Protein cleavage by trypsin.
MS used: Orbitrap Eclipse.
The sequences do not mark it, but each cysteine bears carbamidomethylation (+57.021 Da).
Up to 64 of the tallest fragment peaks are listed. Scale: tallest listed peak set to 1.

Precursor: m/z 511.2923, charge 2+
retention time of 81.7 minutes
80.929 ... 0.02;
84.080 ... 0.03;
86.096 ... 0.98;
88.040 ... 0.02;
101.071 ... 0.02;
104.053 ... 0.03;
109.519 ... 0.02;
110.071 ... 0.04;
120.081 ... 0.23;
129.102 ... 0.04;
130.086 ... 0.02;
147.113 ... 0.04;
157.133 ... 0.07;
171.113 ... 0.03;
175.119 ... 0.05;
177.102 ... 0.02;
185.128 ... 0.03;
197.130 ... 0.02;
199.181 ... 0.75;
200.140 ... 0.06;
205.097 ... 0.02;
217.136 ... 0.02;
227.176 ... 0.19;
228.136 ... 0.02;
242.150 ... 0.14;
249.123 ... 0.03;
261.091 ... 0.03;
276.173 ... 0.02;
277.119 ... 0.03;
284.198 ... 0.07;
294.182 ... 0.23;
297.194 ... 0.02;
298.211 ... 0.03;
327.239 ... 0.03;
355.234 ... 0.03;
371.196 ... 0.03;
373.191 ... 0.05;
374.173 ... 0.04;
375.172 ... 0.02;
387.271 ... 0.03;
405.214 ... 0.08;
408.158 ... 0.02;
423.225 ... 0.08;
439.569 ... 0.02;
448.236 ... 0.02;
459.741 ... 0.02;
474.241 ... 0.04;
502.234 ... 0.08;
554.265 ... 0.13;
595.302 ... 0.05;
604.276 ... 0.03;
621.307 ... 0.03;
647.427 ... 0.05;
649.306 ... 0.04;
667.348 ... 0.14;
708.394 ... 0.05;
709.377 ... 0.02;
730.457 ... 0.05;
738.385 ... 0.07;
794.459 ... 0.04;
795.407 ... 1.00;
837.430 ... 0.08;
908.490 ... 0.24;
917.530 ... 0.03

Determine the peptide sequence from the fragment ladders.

The precursor ion at m/z 511.2923 carries charge 2+, so its neutral mass is 1020.570 Da.

y ladder, read from the C-terminal end, beginning with water plus a proton (19.018):
y1 147.113: +128.095 = K
y2 294.182: +147.069 = F
y3 423.225: +129.043 = E
y4 554.265: +131.040 = M
y5 667.348: +113.083 = L/I
y6 738.385: +71.037 = A
y7 795.407: +57.022 = G
y8 908.490: +113.083 = L/I
Mass difference, last y ion to MH+: 113.09 = L/I

b series, N-terminal residue first, counted from a proton (1.007):
b2 227.176: +226.169 = perhaps L/I + L/I
b3 284.198: +57.022 = G
b4 355.234: +71.036 = A

Peptide: LLGALMEFK | calculated mass: 1020.568 Da. The mass differences alone cannot distinguish L from I.

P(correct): 99%
Peaks accounted for:
795.41 → y7+
86.10 → imm(L/I)
199.18 → a2+
908.49 → y8+
294.18 → y2+
120.08 → imm(F)
227.18 → b2+
242.15 → internal LGA
667.35 → y5+
554.27 → y4+
423.23 → y3+
405.21 → y3-H2O+
738.39 → y6+
157.13 → internal AL-CO
284.20 → b3+
373.19 → internal GALM
129.10 → y1-H2O+
374.17 → internal LME
147.11 → y1+
104.05 → imm(M)
327.24 → a4+
84.08 → imm(K-NH3)
249.12 → internal EF-CO
277.12 → internal EF
185.13 → internal AL
355.23 → b4+
171.11 → internal LG
261.09 → internal ME
130.09 → y1-NH3+
408.16 → internal MEF
276.17 → y2-H2O+